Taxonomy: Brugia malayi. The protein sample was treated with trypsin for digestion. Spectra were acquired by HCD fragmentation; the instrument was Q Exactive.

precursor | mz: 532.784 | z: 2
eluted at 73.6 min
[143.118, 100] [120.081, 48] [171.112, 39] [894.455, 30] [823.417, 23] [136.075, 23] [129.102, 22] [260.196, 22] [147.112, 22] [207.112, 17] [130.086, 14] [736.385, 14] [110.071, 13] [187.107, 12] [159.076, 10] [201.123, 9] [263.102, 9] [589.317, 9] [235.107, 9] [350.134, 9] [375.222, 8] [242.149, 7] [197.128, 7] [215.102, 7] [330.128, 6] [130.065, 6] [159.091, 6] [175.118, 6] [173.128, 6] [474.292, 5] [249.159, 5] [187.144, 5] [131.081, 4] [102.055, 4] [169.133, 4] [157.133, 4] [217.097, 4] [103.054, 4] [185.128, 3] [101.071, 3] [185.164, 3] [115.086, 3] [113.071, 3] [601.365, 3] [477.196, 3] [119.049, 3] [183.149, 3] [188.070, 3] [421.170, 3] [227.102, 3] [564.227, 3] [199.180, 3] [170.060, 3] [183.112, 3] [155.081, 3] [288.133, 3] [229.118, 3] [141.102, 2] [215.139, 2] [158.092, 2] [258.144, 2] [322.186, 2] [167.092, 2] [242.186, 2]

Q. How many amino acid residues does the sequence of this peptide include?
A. It contains 10 residues.

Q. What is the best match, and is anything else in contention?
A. GLASFDVDLK - confident, 99%

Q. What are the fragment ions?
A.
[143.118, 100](a2) [120.081, 48](immonium F) [171.112, 39](b2) [894.455, 30](y8) [823.417, 23](y7) [136.075, 23](?) [129.102, 22](y1-H2O) [260.196, 22](y2) [147.112, 22](y1) [207.112, 17](int(SF-CO)) [130.086, 14](y1-NH3) [736.385, 14](y6) [110.071, 13](?) [187.107, 12](int(DV-CO)) [159.076, 10](int(AS)) [201.123, 9](int(DL-CO)) [263.102, 9](int(FD)) [589.317, 9](y5) [235.107, 9](int(SF)) [350.134, 9](int(SFD)) [375.222, 8](y3) [242.149, 7](b3) [197.128, 7](?) [215.102, 7](int(DV)) [330.128, 6](int(DVD)) [130.065, 6](?) [159.091, 6](?) [175.118, 6](?) [173.128, 6](?) [474.292, 5](y4) [249.159, 5](?) [187.144, 5](?) [131.081, 4](int(AS-CO)) [102.055, 4](?) [169.133, 4](?) [157.133, 4](int(LA-CO)) [217.097, 4](int(SF-H2O)) [103.054, 4](?) [185.128, 3](int(LA)) [101.071, 3](?) [185.164, 3](?) [115.086, 3](?) [113.071, 3](?) [601.365, 3](?) [477.196, 3](int(FDVD)) [119.049, 3](?) [183.149, 3](?) [188.070, 3](?) [421.170, 3](int(ASFD)) [227.102, 3](?) [564.227, 3](?) [199.180, 3](?) [170.060, 3](?) [183.112, 3](?) [155.081, 3](?) [288.133, 3](?) [229.118, 3](int(DL)) [141.102, 2](?) [215.139, 2](?) [158.092, 2](?) [258.144, 2](?) [322.186, 2](?) [167.092, 2](?) [242.186, 2](y2-H2O)

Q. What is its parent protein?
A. Density-regulated protein (Bm14035, A0A0K0J012), residues 116 to 125.

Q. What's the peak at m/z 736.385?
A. The peak at m/z 736.385 is the ion y6, which here means the last 6 residues (FDVDLK), charge 1+.